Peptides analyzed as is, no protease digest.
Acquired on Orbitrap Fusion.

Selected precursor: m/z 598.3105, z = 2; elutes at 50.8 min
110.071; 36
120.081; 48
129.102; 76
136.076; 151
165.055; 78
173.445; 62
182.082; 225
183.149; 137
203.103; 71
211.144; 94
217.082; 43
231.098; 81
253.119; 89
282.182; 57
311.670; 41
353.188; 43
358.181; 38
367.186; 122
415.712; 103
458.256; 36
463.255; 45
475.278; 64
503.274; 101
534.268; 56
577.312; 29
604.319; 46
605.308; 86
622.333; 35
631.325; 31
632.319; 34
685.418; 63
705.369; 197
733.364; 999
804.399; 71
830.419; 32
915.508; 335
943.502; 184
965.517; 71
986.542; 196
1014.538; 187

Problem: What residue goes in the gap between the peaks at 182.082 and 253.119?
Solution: The residue mass of alanine (A) is 71.037, which matches the gap of 71.037.

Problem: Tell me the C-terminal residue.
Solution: Tyrosine (Y).

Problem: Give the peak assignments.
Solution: 182.08 is y1 +Y; 253.12 is y2 +A; 463.26 is y4 +PL; 965.52 is y8; 231.10 is b2 +TE; 534.27 is b4 +FR; 605.31 is b5 +A; 733.36 is b6 +Q; 367.19 is b6^2; 830.42 is b7 +P; 415.71 is b7^2; 943.50 is b8 +L; 1014.54 is b9 +A; 358.18 is b6-H2O^2; 203.10 is a2; 577.31 is a5; 705.37 is a6; 915.51 is a8; 986.54 is a9; 183.15 is internal-PL-CO; 211.14 is internal-PL; 282.18 is internal-PLA; 503.27 is internal-FRAQ; 120.08 is immonium F; 136.08 is immonium Y

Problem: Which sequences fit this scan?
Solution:
* TEFRAQPLAY (0.99)